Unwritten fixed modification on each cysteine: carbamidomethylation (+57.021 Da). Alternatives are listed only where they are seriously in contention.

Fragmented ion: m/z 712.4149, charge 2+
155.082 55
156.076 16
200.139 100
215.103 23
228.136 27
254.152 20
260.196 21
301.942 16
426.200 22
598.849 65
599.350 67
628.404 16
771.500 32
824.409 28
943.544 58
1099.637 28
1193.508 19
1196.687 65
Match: NIPGVGDLGLDLIK (probable)
Mods: none
Chemical formula: C64H110N16O20
Calculated mass: 1422.8082 Da
Share of listed intensity explained: 83%
Backbone bonds with an ion: 5 of 13
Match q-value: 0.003
Fragment ions:
| m/z | ion |
|---|---|
| 200.139 | a2 |
| 599.350 | y12^2 13C |
| 1196.687 | y12 |
| 598.849 | y12^2 |
| 943.544 | y9 |
| 155.082 | internal PG |
| 771.500 | y7 |
| 1099.637 | y11 |
| 228.136 | b2 |
| 426.200 | internal PGVGD |
| 260.196 | y2 |
| 254.152 | internal PGV |

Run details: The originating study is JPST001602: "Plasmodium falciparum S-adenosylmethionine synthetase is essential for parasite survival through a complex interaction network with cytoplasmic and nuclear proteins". Experimental condition: organism: Plasmodium falciparum; strain: NF54; extract: streptavidin pull-down of biotinylated proteins; method: nanoLC-MS/MS Orbitrap Exploris 480 DDA positive mode. The proteins had been digested by trypsin. Frag. method: HCD.